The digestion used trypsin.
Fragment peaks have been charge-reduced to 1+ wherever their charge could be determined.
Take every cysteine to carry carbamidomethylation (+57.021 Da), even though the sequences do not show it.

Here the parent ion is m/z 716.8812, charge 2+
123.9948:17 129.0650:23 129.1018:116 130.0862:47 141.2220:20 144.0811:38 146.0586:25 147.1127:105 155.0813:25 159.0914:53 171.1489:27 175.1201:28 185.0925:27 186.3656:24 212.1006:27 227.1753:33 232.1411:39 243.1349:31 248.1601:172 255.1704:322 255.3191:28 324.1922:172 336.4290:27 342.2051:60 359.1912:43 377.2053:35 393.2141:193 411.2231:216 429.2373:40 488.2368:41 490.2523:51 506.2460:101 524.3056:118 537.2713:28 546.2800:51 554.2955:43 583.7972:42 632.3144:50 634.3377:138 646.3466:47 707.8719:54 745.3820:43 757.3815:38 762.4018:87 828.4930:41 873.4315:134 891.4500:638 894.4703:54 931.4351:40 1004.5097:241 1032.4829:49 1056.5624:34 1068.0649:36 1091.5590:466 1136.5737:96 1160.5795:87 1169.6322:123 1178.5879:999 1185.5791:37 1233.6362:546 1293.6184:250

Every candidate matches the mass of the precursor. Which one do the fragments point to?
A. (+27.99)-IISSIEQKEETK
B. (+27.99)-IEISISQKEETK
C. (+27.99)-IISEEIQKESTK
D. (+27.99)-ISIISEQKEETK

Answer A: (+27.99)-IISSIEQKEETK.

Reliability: 90%
Assigned peaks: y1 = 147.1127, y2 = 248.1601, y3 = 377.2053, y4 = 506.2460, y5 = 634.3377, y6 = 762.4018, y7 = 891.4500, y8 = 1004.5097, y9 = 1091.5590, y9^2 = 546.2800, y10 = 1178.5879, y11^2 = 646.3466, b2 = 255.1704, b3 = 342.2051, b4 = 429.2373, b9 = 1056.5624, b10 = 1185.5791, y1-18 = 129.1018, y1-17 = 130.0862, y3-18 = 359.1912, y4-18 = 488.2368, y6-17 = 745.3820, y7-18 = 873.4315, y9-18^2 = 537.2713, y10-18 = 1160.5795, b3-18 = 324.1922, b4-18 = 411.2231, b5-18 = 524.3056, a2 = 227.1753, precursor-18^2 = 707.8719, IE internal = 243.1349